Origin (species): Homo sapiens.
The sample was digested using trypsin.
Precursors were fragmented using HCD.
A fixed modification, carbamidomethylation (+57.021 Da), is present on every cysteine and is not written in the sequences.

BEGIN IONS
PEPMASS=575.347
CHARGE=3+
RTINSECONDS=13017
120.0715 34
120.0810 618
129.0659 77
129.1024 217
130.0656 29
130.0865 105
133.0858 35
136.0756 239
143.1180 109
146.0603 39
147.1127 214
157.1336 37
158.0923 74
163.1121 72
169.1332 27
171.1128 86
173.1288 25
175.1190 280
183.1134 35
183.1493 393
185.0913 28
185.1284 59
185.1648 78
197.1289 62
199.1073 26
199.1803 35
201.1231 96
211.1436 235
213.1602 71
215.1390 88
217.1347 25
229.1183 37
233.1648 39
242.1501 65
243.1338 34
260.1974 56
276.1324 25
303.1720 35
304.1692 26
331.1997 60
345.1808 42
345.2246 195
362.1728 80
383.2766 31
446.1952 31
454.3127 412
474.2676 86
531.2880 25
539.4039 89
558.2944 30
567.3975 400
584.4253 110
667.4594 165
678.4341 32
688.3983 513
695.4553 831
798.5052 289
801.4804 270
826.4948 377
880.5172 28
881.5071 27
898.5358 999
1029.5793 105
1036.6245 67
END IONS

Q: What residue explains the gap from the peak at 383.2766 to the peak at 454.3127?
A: The residue mass of alanine (A) is 71.0371, which matches the gap of 71.0361.

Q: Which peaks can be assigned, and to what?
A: 898.5358 [y(8)], 695.4553 [b(6)], 688.3983 [y(6)], 454.3127 [b(4)], 567.3975 [b(5)], 183.1493 [int PL-28], 826.4948 [b(7)], 798.5052 [a(7)], 175.1190 [y(1)], 801.4804 [y(7)], 211.1436 [int PL], 345.2246 [y(3)], 667.4594 [a(6)], 143.1180 [int GI-28], 1029.5793 [y(9)], 539.4039 [a(5)], 215.1390 [int LT], 474.2676 [y(4)], 171.1128 [int GI], 158.0923 [y(1)-17], 1036.6245 [b(9)], 242.1501 [int LQ], 197.1289 [int LT-18], 185.1284 [int IA], 157.1336 [int IA-28], 678.4341 [b(6)-17], 383.2766 [b(3)], 880.5172 [y(8)-18], 881.5071 [y(8)-17]

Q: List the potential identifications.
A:
1. RLIALQMPLLTEGIR, probability 99%

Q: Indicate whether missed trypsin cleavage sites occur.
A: missed=1; after R1.